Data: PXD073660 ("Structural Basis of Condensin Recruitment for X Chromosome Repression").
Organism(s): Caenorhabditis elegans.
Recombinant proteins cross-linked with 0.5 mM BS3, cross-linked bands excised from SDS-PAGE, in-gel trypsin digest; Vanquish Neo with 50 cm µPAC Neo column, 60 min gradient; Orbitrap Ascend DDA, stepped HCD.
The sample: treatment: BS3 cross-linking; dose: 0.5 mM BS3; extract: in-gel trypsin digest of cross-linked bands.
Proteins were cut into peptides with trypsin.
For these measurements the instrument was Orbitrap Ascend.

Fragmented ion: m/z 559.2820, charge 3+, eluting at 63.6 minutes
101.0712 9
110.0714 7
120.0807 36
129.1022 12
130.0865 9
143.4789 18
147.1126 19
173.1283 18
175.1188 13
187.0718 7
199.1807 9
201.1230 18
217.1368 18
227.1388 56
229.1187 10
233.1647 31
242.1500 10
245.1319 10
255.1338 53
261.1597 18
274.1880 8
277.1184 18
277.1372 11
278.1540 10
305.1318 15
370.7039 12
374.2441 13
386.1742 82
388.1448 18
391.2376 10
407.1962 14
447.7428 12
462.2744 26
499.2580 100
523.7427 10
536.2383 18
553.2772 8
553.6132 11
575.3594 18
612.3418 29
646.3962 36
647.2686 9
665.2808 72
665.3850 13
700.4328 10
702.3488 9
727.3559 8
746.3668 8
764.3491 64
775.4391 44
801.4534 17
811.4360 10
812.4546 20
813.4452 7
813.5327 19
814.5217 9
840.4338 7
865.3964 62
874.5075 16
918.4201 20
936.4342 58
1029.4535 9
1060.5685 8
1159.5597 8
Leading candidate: [+26.0157]-EVMLLQATVEEMEK
Chance of being right: 0.90
Close rivals: none in contention
Mods: an acetaldehyde adduct on the N-terminus | Matched intensity: 60% | Cleavages seen: 11 of 13 | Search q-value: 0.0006 | Protein match: Mitotic chromosome and X-chromosome-associated protein mix-1 (mix-1, Q09591) | Residues: 833-846 | Species: Caenorhabditis elegans | Observed mass: 1674.824 Da | Residues whose order the peaks leave open: E1-V2, M12-E13
Fragment annotation: {"b4": 499.2580, "b3": 386.1742, "y5": 665.2808, "y6": 764.3491, "y7": 865.3964, "y8": 936.4342, "a2": 227.1388, "b2": 255.1338, "b5": 612.3418, "y8-H2O": 918.4201, "y1": 147.1126, "int. ML-CO": 217.1368, "int. TV": 201.1230, "int. TV-CO": 173.1283, "y4": 536.2383, "y3": 407.1962, "y1-H2O": 129.1022, "prec-H2O+++ isotope": 553.6132, "int. ML": 245.1319, "int. VE": 229.1187, "b7": 811.4360, "int. LQ": 242.1500, "y9-H2O++": 523.7427, "y12-H2O++": 702.3488, "y1-NH3": 130.0865, "imm. Q": 101.0712, "y5-H2O": 647.2686, "prec-H2O+++": 553.2772, "y10-H2O": 1159.5597}